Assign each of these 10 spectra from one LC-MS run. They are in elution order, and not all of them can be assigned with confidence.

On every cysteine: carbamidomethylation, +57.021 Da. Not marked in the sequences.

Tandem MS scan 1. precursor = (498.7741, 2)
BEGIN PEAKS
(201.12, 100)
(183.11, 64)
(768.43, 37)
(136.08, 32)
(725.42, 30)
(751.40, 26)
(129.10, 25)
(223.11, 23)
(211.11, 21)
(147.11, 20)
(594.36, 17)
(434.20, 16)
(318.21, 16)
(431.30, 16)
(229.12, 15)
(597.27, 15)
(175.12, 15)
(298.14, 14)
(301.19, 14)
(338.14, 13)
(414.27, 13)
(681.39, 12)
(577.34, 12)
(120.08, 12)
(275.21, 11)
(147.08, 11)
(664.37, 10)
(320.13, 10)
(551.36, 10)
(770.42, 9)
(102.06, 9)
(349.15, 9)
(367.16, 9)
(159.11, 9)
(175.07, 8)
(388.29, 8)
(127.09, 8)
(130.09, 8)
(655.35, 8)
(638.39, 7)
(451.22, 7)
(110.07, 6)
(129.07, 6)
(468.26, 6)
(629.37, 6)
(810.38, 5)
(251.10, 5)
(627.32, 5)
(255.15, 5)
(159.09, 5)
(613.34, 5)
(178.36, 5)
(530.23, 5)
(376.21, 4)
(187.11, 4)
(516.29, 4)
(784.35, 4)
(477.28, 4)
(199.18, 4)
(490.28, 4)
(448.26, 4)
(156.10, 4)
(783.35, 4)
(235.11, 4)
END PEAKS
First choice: EVSSYLK(carb)K
Match confidence: 0.90
Explained peaks:
| m/z | ion |
|---|---|
| 147.11 | y1 +K |
| 318.21 | y2 +K(carb) |
| 431.30 | y3 +L |
| 594.36 | y4 +Y |
| 681.39 | y5 +S |
| 768.43 | y6 +S |
| 229.12 | b2 +EV |
| 129.10 | y1-H2O |
| 130.09 | y1-NH3 |
| 301.19 | y2-NH3 |
| 414.27 | y3-NH3 |
| 577.34 | y4-NH3 |
| 664.37 | y5-NH3 |
| 751.40 | y6-NH3 |
| 376.21 | y6-NH3²⁺ |
| 211.11 | b2-H2O |
| 298.14 | b3-H2O |
| 102.06 | a1 |
| 201.12 | a2 |
| 147.08 | internal-SS-CO |
| 159.11 | internal-VS-CO |
| 175.07 | internal-SS |
| 187.11 | internal-VS |
| 223.11 | internal-SY-CO |
| 251.10 | internal-SY |
| 320.13 | internal-SSY-H2O |
| 338.14 | internal-SSY |
| 448.26 | internal-YLK(carb) |
| 451.22 | internal-SSYL |
| 136.08 | Y immonium |

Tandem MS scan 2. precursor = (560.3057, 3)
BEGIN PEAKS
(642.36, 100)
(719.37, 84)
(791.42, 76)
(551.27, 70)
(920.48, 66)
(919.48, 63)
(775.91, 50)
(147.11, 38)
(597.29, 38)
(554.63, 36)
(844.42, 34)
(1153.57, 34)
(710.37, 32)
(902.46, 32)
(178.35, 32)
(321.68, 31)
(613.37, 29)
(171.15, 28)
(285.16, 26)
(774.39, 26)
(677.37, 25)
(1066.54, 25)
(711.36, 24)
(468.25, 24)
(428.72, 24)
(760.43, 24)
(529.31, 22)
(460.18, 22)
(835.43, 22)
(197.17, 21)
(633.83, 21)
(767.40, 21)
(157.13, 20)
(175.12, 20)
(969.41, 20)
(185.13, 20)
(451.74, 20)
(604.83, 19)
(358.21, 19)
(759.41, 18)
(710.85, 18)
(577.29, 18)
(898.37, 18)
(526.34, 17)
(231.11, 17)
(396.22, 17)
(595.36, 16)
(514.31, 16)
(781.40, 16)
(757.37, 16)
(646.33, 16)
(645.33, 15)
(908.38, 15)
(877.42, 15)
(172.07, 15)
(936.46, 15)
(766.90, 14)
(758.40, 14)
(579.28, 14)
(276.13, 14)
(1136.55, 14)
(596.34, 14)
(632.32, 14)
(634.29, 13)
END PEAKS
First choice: KIGNLSFQNYRPNK
Match confidence: 0.99
Explained peaks:
| m/z | ion |
|---|---|
| 147.11 | y1 +K |
| 358.21 | y3 +PN |
| 514.31 | y4 +R |
| 677.37 | y5 +Y |
| 791.42 | y6 +N |
| 919.48 | y7 +Q |
| 1066.54 | y8 +F |
| 1153.57 | y9 +S |
| 577.29 | y9²⁺ |
| 633.83 | y10²⁺ +L |
| 719.37 | y12²⁺ +GN |
| 775.91 | y13²⁺ +I |
| 526.34 | b5 |
| 613.37 | b6 +S |
| 766.90 | b13²⁺ |
| 774.39 | y6-NH3 |
| 902.46 | y7-NH3 |
| 1136.55 | y9-NH3 |
| 710.85 | y12-NH3²⁺ |
| 767.40 | y13-NH3²⁺ |
| 396.22 | b4-NH3 |
| 595.36 | b6-H2O |
| 596.34 | b6-NH3 |
| 554.63 | precursor-NH3³⁺ |
| 172.07 | internal-GN |
| 276.13 | internal-FQ |
| 285.16 | internal-IGN |
| 920.48 | y7 iso1 |

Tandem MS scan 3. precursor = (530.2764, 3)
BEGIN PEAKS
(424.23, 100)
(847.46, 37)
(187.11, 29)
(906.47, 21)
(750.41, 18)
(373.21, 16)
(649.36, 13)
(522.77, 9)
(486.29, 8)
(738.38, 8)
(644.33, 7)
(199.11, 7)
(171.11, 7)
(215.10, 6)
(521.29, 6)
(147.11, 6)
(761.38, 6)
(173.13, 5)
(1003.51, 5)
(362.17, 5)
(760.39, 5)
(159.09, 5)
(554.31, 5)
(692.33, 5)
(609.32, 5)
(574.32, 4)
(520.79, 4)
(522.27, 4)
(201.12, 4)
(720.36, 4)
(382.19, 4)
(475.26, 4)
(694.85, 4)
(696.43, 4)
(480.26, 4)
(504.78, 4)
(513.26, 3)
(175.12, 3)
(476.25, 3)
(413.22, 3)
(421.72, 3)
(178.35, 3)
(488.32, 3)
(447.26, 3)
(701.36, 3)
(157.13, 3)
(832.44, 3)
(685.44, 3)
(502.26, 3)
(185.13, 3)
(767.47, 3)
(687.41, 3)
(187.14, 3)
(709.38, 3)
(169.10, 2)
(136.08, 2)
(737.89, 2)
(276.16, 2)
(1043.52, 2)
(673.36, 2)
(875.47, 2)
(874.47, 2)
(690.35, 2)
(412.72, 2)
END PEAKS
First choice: ISTPFHPAYVTAER
Match confidence: 0.99
Explained peaks:
| m/z | ion |
|---|---|
| 175.12 | y1 +R |
| 476.25 | y4 +TAE |
| 738.38 | y6 +YV |
| 906.47 | y8 +PA |
| 1043.52 | y9 +H |
| 522.27 | y9²⁺ |
| 644.33 | y11²⁺ +PF |
| 694.85 | y12²⁺ +T |
| 201.12 | b2 +IS |
| 513.26 | y9-H2O²⁺ |
| 173.13 | a2 |
| 136.08 | Y immonium |

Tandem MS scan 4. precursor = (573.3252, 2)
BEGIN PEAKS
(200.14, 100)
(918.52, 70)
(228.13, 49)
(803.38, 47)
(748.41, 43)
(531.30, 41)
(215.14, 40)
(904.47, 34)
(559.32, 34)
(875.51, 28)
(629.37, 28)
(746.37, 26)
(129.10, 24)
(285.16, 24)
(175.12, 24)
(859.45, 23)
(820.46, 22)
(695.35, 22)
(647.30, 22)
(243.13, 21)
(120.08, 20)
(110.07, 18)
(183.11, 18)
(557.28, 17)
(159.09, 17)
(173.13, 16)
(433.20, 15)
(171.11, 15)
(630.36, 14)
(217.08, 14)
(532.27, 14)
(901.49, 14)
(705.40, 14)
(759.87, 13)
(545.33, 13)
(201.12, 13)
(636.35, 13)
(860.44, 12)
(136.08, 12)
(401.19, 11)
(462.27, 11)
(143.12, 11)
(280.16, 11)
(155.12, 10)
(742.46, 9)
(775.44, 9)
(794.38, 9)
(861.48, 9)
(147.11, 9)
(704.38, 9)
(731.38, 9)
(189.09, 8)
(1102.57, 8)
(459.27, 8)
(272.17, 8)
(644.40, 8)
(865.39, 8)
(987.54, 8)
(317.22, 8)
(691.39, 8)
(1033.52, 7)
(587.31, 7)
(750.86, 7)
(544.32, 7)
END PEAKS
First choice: NIGLGFK(carb)TPR
Match confidence: 0.90
Explained peaks:
| m/z | ion |
|---|---|
| 175.12 | y1 +R |
| 272.17 | y2 +P |
| 544.32 | y4 +K(carb)T |
| 691.39 | y5 +F |
| 748.41 | y6 +G |
| 918.52 | y8 +GL |
| 228.13 | b2 +NI |
| 285.16 | b3 +G |
| 731.38 | y6-NH3 |
| 901.49 | y8-NH3 |
| 200.14 | a2 |
| 120.08 | F immonium |

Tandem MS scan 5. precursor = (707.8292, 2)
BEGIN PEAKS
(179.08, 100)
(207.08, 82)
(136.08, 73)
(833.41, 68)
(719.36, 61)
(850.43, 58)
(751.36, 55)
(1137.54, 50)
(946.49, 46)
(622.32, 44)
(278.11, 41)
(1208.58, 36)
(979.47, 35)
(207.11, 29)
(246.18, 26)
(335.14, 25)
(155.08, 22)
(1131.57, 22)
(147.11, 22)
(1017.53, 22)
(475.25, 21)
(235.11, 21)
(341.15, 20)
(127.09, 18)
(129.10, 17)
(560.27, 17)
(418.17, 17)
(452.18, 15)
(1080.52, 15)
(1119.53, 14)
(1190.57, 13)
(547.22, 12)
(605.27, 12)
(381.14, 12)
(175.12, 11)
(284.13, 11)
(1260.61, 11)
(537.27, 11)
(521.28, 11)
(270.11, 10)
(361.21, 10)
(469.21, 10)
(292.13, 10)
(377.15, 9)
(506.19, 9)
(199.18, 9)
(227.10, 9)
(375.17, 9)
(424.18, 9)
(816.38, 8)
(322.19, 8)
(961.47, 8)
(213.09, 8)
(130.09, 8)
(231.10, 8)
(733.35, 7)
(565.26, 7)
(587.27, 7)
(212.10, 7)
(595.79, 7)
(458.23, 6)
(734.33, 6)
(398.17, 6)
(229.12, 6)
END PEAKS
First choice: (carb)-YAGTEVEFNDVK
Match confidence: 0.85
Explained peaks:
| m/z | ion |
|---|---|
| 147.11 | y1 +K |
| 246.18 | y2 +V |
| 361.21 | y3 +D |
| 475.25 | y4 +N |
| 622.32 | y5 +F |
| 751.36 | y6 +E |
| 850.43 | y7 +V |
| 979.47 | y8 +E |
| 1080.52 | y9 +T |
| 1137.54 | y10 +G |
| 1208.58 | y11 +A |
| 207.08 | b1 +(carb)-Y |
| 278.11 | b2 +A |
| 335.14 | b3 +G |
| 129.10 | y1-H2O |
| 130.09 | y1-NH3 |
| 458.23 | y4-NH3 |
| 733.35 | y6-H2O |
| 734.33 | y6-NH3 |
| 833.41 | y7-NH3 |
| 961.47 | y8-H2O |
| 1119.53 | y10-H2O |
| 560.27 | y10-H2O²⁺ |
| 1190.57 | y11-H2O |
| 595.79 | y11-H2O²⁺ |
| 418.17 | b4-H2O |
| 547.22 | b5-H2O |
| 179.08 | a1 |
| 213.09 | internal-TE-H2O |
| 229.12 | internal-EV |
| 231.10 | internal-TE |
| 377.15 | internal-FND |
| 506.19 | internal-EFND |
| 136.08 | Y immonium |

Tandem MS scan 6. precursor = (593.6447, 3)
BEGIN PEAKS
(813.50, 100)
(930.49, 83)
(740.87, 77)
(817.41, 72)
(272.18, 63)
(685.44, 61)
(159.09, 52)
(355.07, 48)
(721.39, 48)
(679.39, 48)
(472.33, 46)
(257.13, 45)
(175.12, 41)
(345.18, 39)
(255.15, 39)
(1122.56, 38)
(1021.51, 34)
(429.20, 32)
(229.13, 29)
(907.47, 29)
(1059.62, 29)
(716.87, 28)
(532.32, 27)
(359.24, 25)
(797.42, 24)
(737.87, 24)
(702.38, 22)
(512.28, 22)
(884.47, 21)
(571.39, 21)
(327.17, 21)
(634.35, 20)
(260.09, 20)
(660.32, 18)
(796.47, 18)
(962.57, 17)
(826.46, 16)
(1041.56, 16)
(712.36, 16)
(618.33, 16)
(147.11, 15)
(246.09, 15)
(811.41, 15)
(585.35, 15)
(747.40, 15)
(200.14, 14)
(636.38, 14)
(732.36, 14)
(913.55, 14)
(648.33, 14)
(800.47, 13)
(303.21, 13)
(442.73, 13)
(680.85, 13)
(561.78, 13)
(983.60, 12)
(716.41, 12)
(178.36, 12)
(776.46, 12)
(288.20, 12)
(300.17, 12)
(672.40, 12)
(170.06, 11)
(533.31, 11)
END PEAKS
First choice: QAVVNPENTFFSVK(carb)R
Match confidence: 0.70
Explained peaks:
| m/z | ion |
|---|---|
| 175.12 | y1 +R |
| 532.32 | y4 +SVK(carb) |
| 679.39 | y5 +F |
| 826.46 | y6 +F |
| 512.28 | b5 |

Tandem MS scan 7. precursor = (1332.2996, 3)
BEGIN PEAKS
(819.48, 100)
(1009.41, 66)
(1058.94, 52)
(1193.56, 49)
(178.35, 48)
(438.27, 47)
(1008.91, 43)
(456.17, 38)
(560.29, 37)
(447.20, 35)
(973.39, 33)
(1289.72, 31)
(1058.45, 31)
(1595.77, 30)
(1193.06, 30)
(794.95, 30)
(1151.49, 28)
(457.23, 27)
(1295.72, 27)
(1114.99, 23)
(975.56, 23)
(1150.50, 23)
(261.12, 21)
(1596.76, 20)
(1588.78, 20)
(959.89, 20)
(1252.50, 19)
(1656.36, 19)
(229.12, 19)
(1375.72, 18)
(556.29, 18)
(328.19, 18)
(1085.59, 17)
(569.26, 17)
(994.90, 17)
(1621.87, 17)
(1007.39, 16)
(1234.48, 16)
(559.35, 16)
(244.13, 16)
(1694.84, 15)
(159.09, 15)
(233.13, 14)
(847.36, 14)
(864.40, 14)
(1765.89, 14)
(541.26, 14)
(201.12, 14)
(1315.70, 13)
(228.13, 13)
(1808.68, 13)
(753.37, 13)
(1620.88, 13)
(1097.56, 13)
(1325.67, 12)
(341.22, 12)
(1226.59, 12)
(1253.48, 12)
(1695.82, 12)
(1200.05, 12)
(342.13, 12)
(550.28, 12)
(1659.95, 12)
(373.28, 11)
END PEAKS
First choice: SGVYTDSHCGSTPMDVNHAVLAVGYGVEDGVPYWLIK selected as M+1
Match confidence: 0.90
Explained peaks:
| m/z | ion |
|---|---|
| 373.28 | y3 +LIK |
| 559.35 | y4 +W |
| 819.48 | y6 +PY |
| 975.56 | y8 +GV |
| 1375.72 | y12 |
| 1765.89 | y16 |
| 244.13 | b3 +SGV |
| 847.36 | b8 |
| 1007.39 | b9 +C |
| 1252.50 | b12 +GST |
| 973.39 | b18²⁺ |
| 1008.91 | b19²⁺ +A |
| 1058.45 | b20²⁺ +V |
| 1114.99 | b21²⁺ +L |
| 1150.50 | b22²⁺ +A |
| 1200.05 | b23²⁺ +V |
| 1234.48 | b12-H2O |
| 228.13 | internal-AVG |
| 341.22 | internal-LAVG |
| 447.20 | internal-PYW |
| 560.29 | internal-PYWL |
| 159.09 | W immonium |
| 1009.41 | b19²⁺ iso1 |
| 1058.94 | b20²⁺ iso1 |

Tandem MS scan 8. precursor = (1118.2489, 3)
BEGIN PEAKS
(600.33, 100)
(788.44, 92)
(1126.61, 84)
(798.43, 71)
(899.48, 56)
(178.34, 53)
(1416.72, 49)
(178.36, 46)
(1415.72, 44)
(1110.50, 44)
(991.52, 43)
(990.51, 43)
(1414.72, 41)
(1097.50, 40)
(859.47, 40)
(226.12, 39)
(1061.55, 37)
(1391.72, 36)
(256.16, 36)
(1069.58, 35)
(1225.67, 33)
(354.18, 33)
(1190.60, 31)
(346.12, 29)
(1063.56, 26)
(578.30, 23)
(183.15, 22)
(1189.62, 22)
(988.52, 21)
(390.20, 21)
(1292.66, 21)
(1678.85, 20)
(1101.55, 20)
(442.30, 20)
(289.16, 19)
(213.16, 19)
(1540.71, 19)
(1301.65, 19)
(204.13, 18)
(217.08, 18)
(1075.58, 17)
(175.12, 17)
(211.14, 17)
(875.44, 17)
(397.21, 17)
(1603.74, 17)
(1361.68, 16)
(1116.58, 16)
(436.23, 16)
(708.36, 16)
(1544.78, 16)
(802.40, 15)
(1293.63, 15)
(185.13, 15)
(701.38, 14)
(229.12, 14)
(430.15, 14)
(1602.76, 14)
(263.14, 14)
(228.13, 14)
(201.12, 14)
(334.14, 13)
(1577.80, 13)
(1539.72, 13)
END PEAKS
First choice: VLLSAFDELQGQEDGYYVVVGGITPTPLGEGK selected as M+1
Match confidence: 0.90
Explained peaks:
| m/z | ion |
|---|---|
| 204.13 | y2 +GK |
| 390.20 | y4 +GE |
| 600.33 | y6 +PL |
| 701.38 | y7 +T |
| 798.43 | y8 +P |
| 899.48 | y9 +T |
| 1069.58 | y11 +GI |
| 1126.61 | y12 +G |
| 1225.67 | y13 +V |
| 213.16 | b2 +VL |
| 875.44 | b8 |
| 988.52 | b9 +L |
| 1116.58 | b10 +Q |
| 1301.65 | b12 +GQ |
| 1602.76 | b15 +EDG |
| 228.13 | internal-GGI |
| 256.16 | internal-VVG |
| 334.14 | internal-AFD |
| 397.21 | internal-TPTP |
| 430.15 | internal-GQED |

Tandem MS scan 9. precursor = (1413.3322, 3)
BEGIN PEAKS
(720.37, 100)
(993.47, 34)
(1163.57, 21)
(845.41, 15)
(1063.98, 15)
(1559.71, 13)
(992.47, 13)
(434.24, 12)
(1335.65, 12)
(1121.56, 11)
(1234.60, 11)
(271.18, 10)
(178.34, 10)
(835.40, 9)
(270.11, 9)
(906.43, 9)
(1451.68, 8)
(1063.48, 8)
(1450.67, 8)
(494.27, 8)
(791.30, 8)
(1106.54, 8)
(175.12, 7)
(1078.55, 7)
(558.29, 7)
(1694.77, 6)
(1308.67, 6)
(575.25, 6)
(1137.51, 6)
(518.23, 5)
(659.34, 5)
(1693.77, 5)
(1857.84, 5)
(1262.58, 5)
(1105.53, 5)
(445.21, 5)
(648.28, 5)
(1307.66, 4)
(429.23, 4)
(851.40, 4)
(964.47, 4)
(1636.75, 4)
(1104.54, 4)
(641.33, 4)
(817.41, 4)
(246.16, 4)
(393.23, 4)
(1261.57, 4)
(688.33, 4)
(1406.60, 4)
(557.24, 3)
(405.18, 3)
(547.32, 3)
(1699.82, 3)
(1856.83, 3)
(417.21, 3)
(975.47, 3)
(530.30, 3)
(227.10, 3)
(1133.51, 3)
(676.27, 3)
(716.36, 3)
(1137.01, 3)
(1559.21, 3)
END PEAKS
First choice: (carb)-VKYLGPFSGEPPSYLTGEFPGDYGWDTAGLSADPETFAR
Match confidence: 0.50
Also possible: VK(carb)YLGPFSGEPPSYLTGEFPGDYGWDTAGLSADPETFAR, probability 0.40
Explained peaks under the best match:
| m/z | ion |
|---|---|
| 175.12 | y1 +R |
| 246.16 | y2 +A |
| 393.23 | y3 +F |
| 494.27 | y4 +T |
| 720.37 | y6 +PE |
| 835.40 | y7 +D |
| 906.43 | y8 +A |
| 993.47 | y9 +S |
| 1106.54 | y10 +L |
| 1163.57 | y11 +G |
| 1234.60 | y12 +A |
| 1335.65 | y13 +T |
| 1450.67 | y14 +D |
| 1636.75 | y15 +W |
| 1693.77 | y16 +G |
| 1856.83 | y17 +Y |
| 1063.48 | y20²⁺ +PGD |
| 1137.01 | y21²⁺ +F |
| 1559.21 | y29²⁺ |
| 271.18 | b2 +(carb)-VK |
| 434.24 | b3 +Y |
| 547.32 | b4 +L |
| 1121.56 | b10 |
| 1105.53 | b20²⁺ |
| 445.21 | y8-NH3²⁺ |
| 975.47 | y9-H2O |
| 417.21 | b3-NH3 |
| 530.30 | b4-NH3 |
| 1104.54 | b10-NH3 |
| 227.10 | internal-EP |
| 270.11 | internal-PGD |
| 558.29 | internal-PPSYL |
| 659.34 | internal-PPSYLT |
| 676.27 | internal-PGDYGW |
| 1063.98 | y20²⁺ iso1 |
| 1137.51 | y21²⁺ iso1 |
| 1451.68 | y14 iso1 |
| 1694.77 | y16 iso1 |
| 1857.84 | y17 iso1 |

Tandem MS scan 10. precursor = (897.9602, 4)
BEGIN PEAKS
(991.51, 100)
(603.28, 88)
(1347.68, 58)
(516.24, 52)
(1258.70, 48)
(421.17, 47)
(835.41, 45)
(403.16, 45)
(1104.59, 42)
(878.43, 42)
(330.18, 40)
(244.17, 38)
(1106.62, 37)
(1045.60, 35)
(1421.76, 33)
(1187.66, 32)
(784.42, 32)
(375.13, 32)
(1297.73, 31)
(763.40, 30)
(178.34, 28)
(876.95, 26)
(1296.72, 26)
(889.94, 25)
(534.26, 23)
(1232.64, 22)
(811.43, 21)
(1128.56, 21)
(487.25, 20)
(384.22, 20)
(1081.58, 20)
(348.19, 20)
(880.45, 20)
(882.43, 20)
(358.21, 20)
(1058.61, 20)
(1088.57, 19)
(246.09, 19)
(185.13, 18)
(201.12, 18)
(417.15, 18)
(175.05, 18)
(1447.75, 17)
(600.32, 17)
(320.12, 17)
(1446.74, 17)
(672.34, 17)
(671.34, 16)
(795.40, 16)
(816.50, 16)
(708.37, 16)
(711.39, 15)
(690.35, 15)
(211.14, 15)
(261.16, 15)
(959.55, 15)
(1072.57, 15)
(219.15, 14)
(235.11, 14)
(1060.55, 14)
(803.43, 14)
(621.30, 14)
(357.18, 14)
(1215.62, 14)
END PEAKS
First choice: IALTTAEYLAYECGKHVLVILTDMSSYADALR selected as M+1
Match confidence: 0.60
Explained peaks:
| m/z | ion |
|---|---|
| 708.37 | y6 |
| 795.40 | y7 +S |
| 882.43 | y8 +S |
| 185.13 | b2 +IA |
| 690.35 | y6-H2O |

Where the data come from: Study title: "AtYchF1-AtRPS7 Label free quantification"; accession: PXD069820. Taxon: Arabidopsis thaliana. Experimental condition: material: whole seedlings; time: 11 days old. Cleaved with trypsin. Measured on Orbitrap Fusion Lumos (HCD).